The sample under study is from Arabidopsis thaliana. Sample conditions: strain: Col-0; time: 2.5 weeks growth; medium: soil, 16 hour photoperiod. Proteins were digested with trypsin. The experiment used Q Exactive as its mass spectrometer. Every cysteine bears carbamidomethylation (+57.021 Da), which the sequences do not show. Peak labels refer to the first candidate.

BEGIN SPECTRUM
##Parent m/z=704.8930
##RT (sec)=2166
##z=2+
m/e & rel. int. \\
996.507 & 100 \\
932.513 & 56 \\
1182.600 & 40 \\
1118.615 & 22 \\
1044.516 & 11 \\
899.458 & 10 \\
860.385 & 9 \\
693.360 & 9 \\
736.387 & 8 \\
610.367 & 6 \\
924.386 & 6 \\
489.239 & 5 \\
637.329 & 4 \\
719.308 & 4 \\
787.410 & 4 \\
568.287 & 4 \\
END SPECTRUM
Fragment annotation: 637.33 -> y5, 736.39 -> y6, 899.46 -> y7, 996.51 -> y8, 1182.60 -> y10, 932.51 -> y8-CH4SO, 1118.62 -> y10-CH4SO
Likeliest peptide: LISVPYVEM(ox)TLK
Probability correct: 0.90
Mods: oxidation on M9
Explained intensity: 81%
Bond coverage: 5 of 11
Observed mass: 1407.771 Da